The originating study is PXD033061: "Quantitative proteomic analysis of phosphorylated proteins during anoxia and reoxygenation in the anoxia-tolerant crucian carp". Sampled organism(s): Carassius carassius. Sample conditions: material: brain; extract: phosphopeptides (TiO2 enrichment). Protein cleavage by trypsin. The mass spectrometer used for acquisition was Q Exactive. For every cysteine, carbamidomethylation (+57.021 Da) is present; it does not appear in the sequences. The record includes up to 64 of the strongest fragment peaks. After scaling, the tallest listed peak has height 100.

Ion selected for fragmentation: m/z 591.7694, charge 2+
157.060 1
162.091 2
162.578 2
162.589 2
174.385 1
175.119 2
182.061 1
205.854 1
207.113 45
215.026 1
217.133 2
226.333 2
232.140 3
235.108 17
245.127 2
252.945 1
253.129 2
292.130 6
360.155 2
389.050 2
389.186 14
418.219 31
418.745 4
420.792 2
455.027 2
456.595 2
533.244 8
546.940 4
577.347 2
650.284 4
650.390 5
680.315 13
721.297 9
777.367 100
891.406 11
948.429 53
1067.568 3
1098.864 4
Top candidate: SFGNPFDWGR
P(correct): 99%
Mods: none; Precursor mass error: -1.0 ppm; Observed mass: 1181.524 Da
Fragment annotation: 175.119 = y(1); 207.113 = a(2); 217.133 = PF-CO internal; 232.140 = y(2); 235.108 = b(2); 245.127 = PF internal; 292.130 = b(3); 360.155 = PFD internal; 389.186 = y(6)++; 418.219 = y(3); 533.244 = y(4); 650.284 = b(6); 680.315 = y(5); 777.367 = y(6); 891.406 = y(7); 948.429 = y(8)